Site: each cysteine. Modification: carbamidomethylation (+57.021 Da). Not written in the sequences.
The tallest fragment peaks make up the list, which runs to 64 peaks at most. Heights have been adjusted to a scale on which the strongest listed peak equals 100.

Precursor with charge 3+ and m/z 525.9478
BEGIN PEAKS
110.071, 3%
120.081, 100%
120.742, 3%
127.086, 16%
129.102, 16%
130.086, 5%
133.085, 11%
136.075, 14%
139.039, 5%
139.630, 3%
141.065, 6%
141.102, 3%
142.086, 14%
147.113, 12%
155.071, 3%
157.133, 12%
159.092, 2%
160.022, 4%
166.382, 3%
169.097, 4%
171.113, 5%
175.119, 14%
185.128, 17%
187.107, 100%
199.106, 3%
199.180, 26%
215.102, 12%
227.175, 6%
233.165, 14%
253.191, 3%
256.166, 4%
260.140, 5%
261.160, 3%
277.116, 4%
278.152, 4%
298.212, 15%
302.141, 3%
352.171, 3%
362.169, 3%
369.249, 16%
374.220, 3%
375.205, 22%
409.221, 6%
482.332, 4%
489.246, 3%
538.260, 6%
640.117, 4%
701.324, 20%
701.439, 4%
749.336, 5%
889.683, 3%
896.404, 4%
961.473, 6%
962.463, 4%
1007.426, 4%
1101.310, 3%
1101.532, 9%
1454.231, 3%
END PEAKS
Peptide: ILALAPTFEMNPMK (98%)
Precursor error: +1.0 ppm
Intensity explained: 40%
Bonds covered: 9 of 13
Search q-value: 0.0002
Protein: Contactin-1 (CNTN1, Q12860)
Taxon: Homo sapiens
Observed mass: 1574.822 Da
Order taken from the database: L4-A5, P6-T7, E9-M10
Labelled peaks:
- 120.08: F immonium
- 129.10: y_1-H2O
- 130.09: y_1-NH3
- 147.11: y_1
- 199.18: a_2
- 227.18: b_2
- 256.17: int. ALA
- 260.14: y_2-H2O
- 278.15: y_2
- 298.21: b_3
- 369.25: int. LALA
- 375.21: y_3
- 482.33: b_5
- 489.25: y_4
- 749.34: y_6
- 896.40: y_7

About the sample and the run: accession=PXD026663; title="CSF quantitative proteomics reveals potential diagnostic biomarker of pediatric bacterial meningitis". Taxon: Homo sapiens. The sample: material: cerebrospinal fluid. Enzyme used for proteolysis: trypsin. MS instrument: Q Exactive. Multiply charged fragments may be listed at their singly charged m/z, since the data were charge-deconvoluted.